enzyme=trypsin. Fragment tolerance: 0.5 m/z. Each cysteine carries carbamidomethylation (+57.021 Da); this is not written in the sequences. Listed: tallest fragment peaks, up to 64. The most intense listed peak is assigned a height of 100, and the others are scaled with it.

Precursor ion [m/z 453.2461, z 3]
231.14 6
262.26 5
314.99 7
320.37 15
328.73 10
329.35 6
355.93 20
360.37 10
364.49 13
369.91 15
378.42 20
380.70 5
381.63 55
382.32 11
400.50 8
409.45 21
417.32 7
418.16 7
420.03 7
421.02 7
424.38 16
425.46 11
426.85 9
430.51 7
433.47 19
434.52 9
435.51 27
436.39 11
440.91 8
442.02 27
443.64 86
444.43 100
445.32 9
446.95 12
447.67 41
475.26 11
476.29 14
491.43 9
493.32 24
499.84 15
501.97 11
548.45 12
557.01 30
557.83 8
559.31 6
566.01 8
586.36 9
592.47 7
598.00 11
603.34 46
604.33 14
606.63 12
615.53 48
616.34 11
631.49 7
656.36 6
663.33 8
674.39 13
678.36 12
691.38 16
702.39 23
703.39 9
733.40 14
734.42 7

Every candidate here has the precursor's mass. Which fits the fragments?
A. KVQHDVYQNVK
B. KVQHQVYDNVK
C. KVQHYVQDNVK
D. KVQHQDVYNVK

Pick C, KVQHYVQDNVK. The b and y ions that match come to 11 for A, 12 for B, 17 for C and 12 for D.

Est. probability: 0.99
Marked peaks: 328.73 (b5^2), 360.37 (y3), 378.42 (b6^2), 433.47 (y7^2 or b7-18^2), 447.67 (precursor-18^3), 475.26 (y4), 476.29 (b4-17), 493.32 (b4), 499.84 (b8^2), 501.97 (y8^2), 557.01 (b9^2), 566.01 (y9^2), 603.34 (y5), 604.33 (y5 13C), 615.53 (y10^2), 656.36 (b5), 702.39 (y6), 703.39 (y6 13C)